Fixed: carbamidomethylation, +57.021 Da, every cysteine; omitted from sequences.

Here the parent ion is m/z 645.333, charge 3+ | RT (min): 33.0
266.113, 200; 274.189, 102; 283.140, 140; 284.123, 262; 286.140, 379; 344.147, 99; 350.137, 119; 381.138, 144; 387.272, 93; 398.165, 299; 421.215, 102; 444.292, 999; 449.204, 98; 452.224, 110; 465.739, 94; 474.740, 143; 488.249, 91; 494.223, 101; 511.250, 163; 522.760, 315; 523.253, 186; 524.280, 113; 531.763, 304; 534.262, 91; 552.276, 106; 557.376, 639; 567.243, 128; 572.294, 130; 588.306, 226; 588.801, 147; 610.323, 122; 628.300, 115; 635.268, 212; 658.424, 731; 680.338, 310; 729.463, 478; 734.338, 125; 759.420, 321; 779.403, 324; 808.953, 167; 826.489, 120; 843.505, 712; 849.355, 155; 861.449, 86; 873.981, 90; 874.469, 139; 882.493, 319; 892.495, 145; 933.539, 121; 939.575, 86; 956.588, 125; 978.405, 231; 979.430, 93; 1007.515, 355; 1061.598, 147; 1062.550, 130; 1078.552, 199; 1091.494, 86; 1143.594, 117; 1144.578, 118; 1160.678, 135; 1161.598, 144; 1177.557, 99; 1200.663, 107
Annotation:
ion	m/z
y2	274.189
y3	387.272
y4	444.292
y5	557.376
y6	658.424
y7	729.463
y8	843.505
y9	956.588
y11	1200.663
b3	286.140
b4	449.204
b6	635.268
b7	734.338
b8	849.355
b9	978.405
b10	1091.494
y8-17	826.489
y9-17	939.575
EVD internal	344.147
DAY internal	350.137
Possible peptides:
1) VDAYGEVDELNATLGLVR, probability 50%
2) VDAYGEVDELNATIGLVR, probability 50%
Neutral mass: 1932.977 Da

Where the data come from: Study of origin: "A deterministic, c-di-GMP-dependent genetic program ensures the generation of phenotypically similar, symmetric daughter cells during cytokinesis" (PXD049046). Sample from Myxococcus xanthus. Recorded for this sample: material: cells; treatment: biotin 100 µM and cephalexin 35 µg/ml; time: 4 h; medium: 1% CTT liquid medium; extract: streptavidin enrichment of biotinylated proteins, on-bead tryptic digest. The peptides come from proteins digested with trypsin. Fragment spectra were generated by HCD and measured on Orbitrap Exploris 480.